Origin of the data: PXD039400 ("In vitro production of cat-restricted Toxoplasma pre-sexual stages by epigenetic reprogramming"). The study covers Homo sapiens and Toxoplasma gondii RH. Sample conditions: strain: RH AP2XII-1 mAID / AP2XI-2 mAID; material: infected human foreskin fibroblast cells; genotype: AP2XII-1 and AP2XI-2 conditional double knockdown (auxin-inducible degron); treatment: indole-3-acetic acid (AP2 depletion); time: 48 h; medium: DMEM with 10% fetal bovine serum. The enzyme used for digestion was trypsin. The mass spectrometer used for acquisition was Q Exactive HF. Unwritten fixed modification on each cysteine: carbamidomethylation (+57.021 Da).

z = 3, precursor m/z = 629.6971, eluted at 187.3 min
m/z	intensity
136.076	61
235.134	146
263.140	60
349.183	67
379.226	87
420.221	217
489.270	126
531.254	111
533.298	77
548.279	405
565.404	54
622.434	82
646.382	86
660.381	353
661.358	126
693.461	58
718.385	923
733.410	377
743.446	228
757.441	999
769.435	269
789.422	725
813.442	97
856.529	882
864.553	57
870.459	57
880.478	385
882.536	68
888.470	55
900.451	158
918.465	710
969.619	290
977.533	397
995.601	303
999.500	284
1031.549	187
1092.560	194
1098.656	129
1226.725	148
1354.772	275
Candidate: YAGLKPILLEAGLQASSR [almost certain, 99%]
Mods: none
Calculated mass: 1886.0625 Da
Precursor error: +3.7 ppm
Intensity explained: 55%
Bonds covered: 10 of 17
Source protein: Methyltransferase-like protein1 (BN1205_094150, B9PJM6)
Residues: 27-44
Species: Toxoplasma gondii
Observed mass: 1886.069 Da
Residues the ladder does not order: Y1-K5, P6-I7, S16-R18
Annotated peaks:
349.183,y3
420.221,y4
548.279,y5
661.358,y6
718.385,y7
789.422,y8
918.465,y9
1031.549,y10
1354.772,y13
743.446,b7
856.529,b8
969.619,b9
1098.656,b10
1226.725,b12
531.254,y5-NH3
900.451,y9-H2O
136.076,immonium Y